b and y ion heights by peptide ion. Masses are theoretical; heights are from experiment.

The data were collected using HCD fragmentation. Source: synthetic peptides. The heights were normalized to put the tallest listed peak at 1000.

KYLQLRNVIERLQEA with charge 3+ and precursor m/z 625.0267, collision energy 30
• 292.17=40 [b(2)]
• 347.16=20 [y(3)]
• 401.75=20 [b(6)^2]
• 405.25=10 [b(3)]
• 458.77=10 [b(7)^2]
• 508.31=40 [b(8)^2]
• 564.85=20 [b(9)^2]
• 614.34=40 [y(10)^2]
• 616.34=30 [y(5)]
• 629.37=10 [b(10)^2]
• 670.89=70 [y(11)^2]
• 734.92=170 [y(12)^2]
• 745.38=60 [y(6)]
• 791.46=750 [y(13)^2]
• 827.99=10 [b(13)^2]
• 858.47=60 [y(7)]
• 872.99=1000 [y(14)^2]
• 892.51=20 [b(14)^2]
• 1071.58=20 [y(9)]

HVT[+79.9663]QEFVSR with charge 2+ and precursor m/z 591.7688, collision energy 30
• 175.12=110 [y(1)]
• 237.13=1000 [b(2)]
• 262.15=50 [y(2)]
• 418.15=50 [b(3)]
• 508.29=160 [y(4)]
• 637.33=130 [y(5)]
• 675.25=50 [b(5)]
• 765.39=360 [y(6)]
• 822.32=30 [b(6)]
• 946.40=120 [y(7)]
• 1045.47=80 [y(8)]

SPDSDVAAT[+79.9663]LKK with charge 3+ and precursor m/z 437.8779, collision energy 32
• 147.11=490 [y(1)]
• 185.09=420 [b(2)]
• 275.21=290 [y(2)]
• 300.12=330 [b(3)]
• 387.15=70 [b(4)]
• 388.29=200 [y(3)]
• 502.18=1000 [b(5)]
• 601.25=330 [b(6)]
• 640.34=100 [y(5)]
• 672.28=90 [b(7)]
• 711.38=280 [y(6)]
• 810.45=50 [y(7)]
• 1012.51=40 [y(9)]

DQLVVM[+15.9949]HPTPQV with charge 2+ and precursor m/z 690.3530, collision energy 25
• 118.09=10 [y(1)]
• 244.09=1000 [b(2)]
• 246.14=20 [y(2)]
• 343.20=470 [y(3)]
• 357.18=810 [b(3)]
• 444.25=20 [y(4)]
• 456.25=310 [b(4)]
• 541.30=90 [y(5)]
• 555.31=60 [b(5)]
• 568.81=90 [y(10)^2]
• 631.81=130 [b(11)^2]
• 678.36=80 [y(6)]
• 702.35=30 [b(6)]
• 825.39=240 [y(7)]
• 839.41=40 [b(7)]
• 924.46=730 [y(8)]
• 1023.53=510 [y(9)]
• 1037.51=280 [b(9)]
• 1136.61=250 [y(10)]

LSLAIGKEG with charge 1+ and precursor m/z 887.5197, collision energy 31
• 201.12=60 [b(2)]
• 314.21=300 [b(3)]
• 333.18=260 [y(3)]
• 385.24=1000 [b(4)]
• 390.20=570 [y(4)]
• 498.33=150 [b(5)]
• 503.28=300 [y(5)]
• 555.35=40 [b(6)]
• 574.32=180 [y(6)]
• 683.45=100 [b(7)]
• 687.40=90 [y(7)]
• 812.49=340 [b(8)]

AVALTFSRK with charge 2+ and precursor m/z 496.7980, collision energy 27
• 147.11=30 [y(1)]
• 171.11=590 [b(2)]
• 242.15=610 [b(3)]
• 303.21=20 [y(2)]
• 319.68=70 [y(5)^2]
• 355.23=90 [b(4)]
• 376.23=210 [y(6)^2]
• 390.25=80 [y(3)]
• 411.75=890 [y(7)^2]
• 423.75=10 [b(8)^2]
• 456.28=50 [b(5)]
• 461.28=150 [y(8)^2]
• 537.31=330 [y(4)]
• 638.36=950 [y(5)]
• 751.45=410 [y(6)]
• 822.48=1000 [y(7)]
• 846.48=30 [b(8)]

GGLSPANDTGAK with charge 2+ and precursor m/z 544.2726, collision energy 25
• 228.13=300 [b(3)]
• 275.17=10 [y(3)]
• 315.17=580 [b(4)]
• 376.22=40 [y(4)]
• 387.19=590 [y(8)^2]
• 412.22=20 [b(5)]
• 430.71=580 [y(9)^2]
• 487.25=30 [y(10)^2]
• 491.25=20 [y(5)]
• 605.29=30 [y(6)]
• 676.33=50 [y(7)]
• 773.38=1000 [y(8)]
• 860.41=210 [y(9)]

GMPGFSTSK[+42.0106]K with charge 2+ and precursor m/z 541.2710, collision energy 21
• 189.07=30 [b(2)]
• 447.24=1000 [y(8)^2]
• 592.33=20 [y(5)]
• 796.42=20 [y(7)]
• 893.47=90 [y(8)]

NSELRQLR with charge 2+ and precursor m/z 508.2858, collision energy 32
• 175.12=760 [y(1)]
• 202.08=290 [b(2)]
• 286.68=20 [y(4)^2]
• 288.20=130 [y(2)]
• 331.12=170 [b(3)]
• 343.23=1000 [y(5)^2]
• 407.75=80 [y(6)^2]
• 416.26=220 [y(3)]
• 444.21=20 [b(4)]
• 451.26=140 [y(7)^2]
• 600.31=110 [b(5)]
• 728.37=160 [b(6)]
• 841.45=370 [b(7)]

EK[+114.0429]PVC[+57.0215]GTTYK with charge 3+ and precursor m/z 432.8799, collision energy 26
• 147.11=80 [y(1)]
• 256.64=20 [y(4)^2]
• 284.66=30 [b(4)^2]
• 285.15=20 [y(5)^2]
• 310.18=130 [y(2)]
• 364.67=20 [b(5)^2]
• 365.17=210 [y(6)^2]
• 372.19=180 [b(2)]
• 411.22=150 [y(3)]
• 463.23=280 [y(8)^2]
• 469.24=30 [b(3)]
• 512.27=130 [y(4)]
• 568.31=230 [b(4)]
• 569.29=1000 [y(5)]
• 584.29=20 [y(9)^2]
• 728.34=10 [b(5)]
• 729.32=650 [y(6)]
• 785.36=10 [b(6)]
• 828.39=40 [y(7)]
• 925.44=40 [y(8)]

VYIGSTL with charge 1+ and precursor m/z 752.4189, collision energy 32
• 233.15=140 [y(2)]
• 263.14=1000 [b(2)]
• 320.18=40 [y(3)]
• 376.22=70 [b(3)]
• 377.20=40 [y(4)]
• 433.24=120 [b(4)]
• 490.29=200 [y(5)]
• 653.35=30 [y(6)]

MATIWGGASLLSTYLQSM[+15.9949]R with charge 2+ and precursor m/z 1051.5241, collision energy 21
• 175.12=83 [y(1)]
• 409.19=250 [y(3)]
• 417.22=167 [b(4)]
• 537.24=83 [y(4)]
• 603.30=83 [b(5)]
• 650.33=83 [y(5)]
• 788.38=83 [b(8)]
• 813.39=167 [y(6)]
• 843.42=250 [y(15)^2]
• 914.44=1000 [y(7)]
• 988.49=83 [b(10)]
• 1001.47=417 [y(8)]
• 1101.58=83 [b(11)]
• 1114.56=250 [y(9)]
• 1314.67=167 [y(11)]
• 1442.73=83 [y(13)]
• 1499.75=333 [y(14)]
• 1685.83=250 [y(15)]

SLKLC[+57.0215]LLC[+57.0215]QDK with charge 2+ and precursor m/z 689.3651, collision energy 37
• 147.11=280 [y(1)]
• 201.12=180 [b(2)]
• 262.14=320 [y(2)]
• 329.22=70 [b(3)]
• 390.20=220 [y(3)]
• 442.30=450 [b(4)]
• 550.23=1000 [y(4)]
• 589.31=260 [y(9)^2]
• 602.33=120 [b(5)]
• 645.85=20 [y(10)^2]
• 663.31=580 [y(5)]
• 715.42=100 [b(6)]
• 776.40=340 [y(6)]
• 828.50=40 [b(7)]
• 936.43=760 [y(7)]
• 1049.51=630 [y(8)]
• 1177.61=170 [y(9)]

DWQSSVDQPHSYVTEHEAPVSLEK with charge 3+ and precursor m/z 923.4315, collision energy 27
• 147.11=57 [y(1)]
• 276.16=57 [y(2)]
• 302.11=490 [b(2)]
• 389.24=19 [y(3)]
• 430.17=283 [b(3)]
• 476.27=94 [y(4)]
• 505.27=57 [y(9)^2]
• 517.20=170 [b(4)]
• 620.31=38 [y(11)^2]
• 672.39=189 [y(6)]
• 703.30=19 [b(6)]
• 743.43=132 [y(7)]
• 751.38=57 [y(13)^2]
• 794.90=57 [y(14)^2]
• 863.43=113 [y(15)^2]
• 872.47=94 [y(8)]
• 911.95=623 [y(16)^2]
• 946.39=38 [b(8)]
• 948.91=19 [b(16)^2]
• 975.98=208 [y(17)^2]
• 1009.53=94 [y(9)]
• 1013.43=38 [b(17)^2]
• 1033.49=509 [y(18)^2]
• 1048.95=38 [b(18)^2]
• 1083.03=302 [y(19)^2]
• 1126.55=453 [y(20)^2]
• 1138.57=38 [y(10)]
• 1147.01=19 [b(20)^2]
• 1170.06=1000 [y(21)^2]
• 1234.09=151 [y(22)^2]
• 1239.62=76 [y(11)]
• 1311.59=38 [b(23)^2]
• 1338.69=38 [y(12)]
• 1501.75=19 [y(13)]
• 1588.79=38 [y(14)]
• 1822.90=19 [y(16)]